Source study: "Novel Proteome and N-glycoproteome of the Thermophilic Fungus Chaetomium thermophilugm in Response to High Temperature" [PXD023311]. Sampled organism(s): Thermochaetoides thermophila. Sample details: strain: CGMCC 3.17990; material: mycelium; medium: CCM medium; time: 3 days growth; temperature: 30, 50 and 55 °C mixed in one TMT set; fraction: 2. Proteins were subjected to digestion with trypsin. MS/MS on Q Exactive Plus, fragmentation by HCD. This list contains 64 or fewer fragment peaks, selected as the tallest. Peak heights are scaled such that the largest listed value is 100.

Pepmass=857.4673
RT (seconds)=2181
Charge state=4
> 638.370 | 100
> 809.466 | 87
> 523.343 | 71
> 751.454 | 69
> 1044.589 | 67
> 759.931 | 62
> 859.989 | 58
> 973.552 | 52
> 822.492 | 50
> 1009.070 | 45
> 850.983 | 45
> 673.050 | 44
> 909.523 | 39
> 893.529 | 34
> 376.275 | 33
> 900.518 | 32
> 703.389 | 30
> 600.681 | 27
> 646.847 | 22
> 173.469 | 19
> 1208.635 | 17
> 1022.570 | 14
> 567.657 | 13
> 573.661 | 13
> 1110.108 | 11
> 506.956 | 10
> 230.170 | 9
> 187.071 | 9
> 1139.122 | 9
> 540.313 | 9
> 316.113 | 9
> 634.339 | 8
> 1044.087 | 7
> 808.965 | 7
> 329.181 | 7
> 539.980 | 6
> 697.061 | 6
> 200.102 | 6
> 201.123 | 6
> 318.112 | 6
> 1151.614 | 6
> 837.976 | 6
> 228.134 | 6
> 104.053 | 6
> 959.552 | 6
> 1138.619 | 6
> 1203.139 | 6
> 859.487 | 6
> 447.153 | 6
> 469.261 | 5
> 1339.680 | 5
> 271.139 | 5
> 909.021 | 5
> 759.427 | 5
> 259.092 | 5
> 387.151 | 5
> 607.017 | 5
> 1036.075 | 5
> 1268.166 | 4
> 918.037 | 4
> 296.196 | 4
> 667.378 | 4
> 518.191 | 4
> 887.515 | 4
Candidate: (tmt)-AAFDEGK(tmt)DLLVTVQAAMGEEAAIDFK(tmt)
Match probability: 0.99
Competing matches: -
PTMs: a TMT 6/10/11-plex tag on the N-terminus, a TMT 6/10/11-plex tag on K7 and a TMT 6/10/11-plex tag on K26; Mass error: +1.2 ppm; Intensity explained: 83%; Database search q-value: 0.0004; Protein: Eukaryotic translation initiation factor 5A (CTHT_0029800, G0S8G5); Residues: 130-155; Precursor neutral mass: 3425.840 Da
Explained peaks:
104.053: Imm-M
187.071: internal EG
200.102: internal QA
201.123: internal VT
228.134: internal VQ
230.170: whole tag
259.092: internal EE
271.139: internal QAA
316.113: internal GEE
318.112: internal MGE
329.181: internal TVQ
376.275: y1
387.151: internal GEEA
447.153: internal MGEE
523.343: y2
634.339: b4
638.370: y3
646.847: b8(2+)
703.389: b9(2+)
751.454: y4
759.931: b10(2+)
809.466: b11(2+)
822.492: y5
850.983: b12-H2O(2+)
859.989: b12(2+)
893.529: y6
900.518: b13-H2O(2+)
909.523: b13(2+)
973.552: b14(2+)
1009.070: b15(2+)
1022.570: y7
1036.075: b16-NH3(2+)
1044.589: b16(2+)
1110.108: b17(2+)
1138.619: b18(2+)
1139.122: b18(2+) iso1
1151.614: y8
1203.139: b19(2+)
1208.635: y9
1339.680: y10